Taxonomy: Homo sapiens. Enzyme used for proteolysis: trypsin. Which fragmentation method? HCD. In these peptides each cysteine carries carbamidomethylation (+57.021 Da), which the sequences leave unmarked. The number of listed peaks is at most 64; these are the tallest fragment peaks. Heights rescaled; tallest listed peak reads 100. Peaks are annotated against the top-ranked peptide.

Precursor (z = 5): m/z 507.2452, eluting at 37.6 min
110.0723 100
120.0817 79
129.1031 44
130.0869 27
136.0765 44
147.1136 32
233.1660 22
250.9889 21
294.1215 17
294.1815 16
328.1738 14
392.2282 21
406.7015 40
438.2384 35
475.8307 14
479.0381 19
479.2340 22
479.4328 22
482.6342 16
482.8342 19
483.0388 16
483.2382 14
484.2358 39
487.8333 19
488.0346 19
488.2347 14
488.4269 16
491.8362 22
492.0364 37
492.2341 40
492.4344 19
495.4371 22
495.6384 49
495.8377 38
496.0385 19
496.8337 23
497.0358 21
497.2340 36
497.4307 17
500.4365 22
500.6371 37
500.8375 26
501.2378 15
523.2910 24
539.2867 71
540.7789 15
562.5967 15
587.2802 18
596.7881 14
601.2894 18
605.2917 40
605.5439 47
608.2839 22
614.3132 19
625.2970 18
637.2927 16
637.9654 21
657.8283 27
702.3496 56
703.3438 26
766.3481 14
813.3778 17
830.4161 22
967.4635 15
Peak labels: 147.11 y1 | 294.18 y2 | 438.24 y4 | 539.29 y5 | 702.35 y6 | 830.42 y7 | 967.46 y8 | 484.24 y8^2 | 540.78 y9^2 | 614.31 y10^2 | 657.83 y11^2 | 562.60 y14^3 | 608.28 y15^3 | 637.29 y16^3 | 328.17 b3 | 129.10 y1-18 | 130.09 y1-17 | 813.38 y7-17 | 406.70 y7-18^2 | 110.07 Imm-H | 120.08 Imm-F | 136.08 Imm-Y
Candidate: NGRPPTSHSM[+15.9949]HSFLHQYTGSFK (prob. 0.99)
Elemental formula: C111H162N34O33S; Calculated mass: 2531.1764 Da; Precursor mass error: +5.2 ppm; Matched intensity: 44%; Bonds covered: 14 of 21; Protein: Cyclin-dependent kinase 17 (CDK17, Q00537); Residues: 45-66; Taxon: Homo sapiens; Observed mass: 2531.190 Da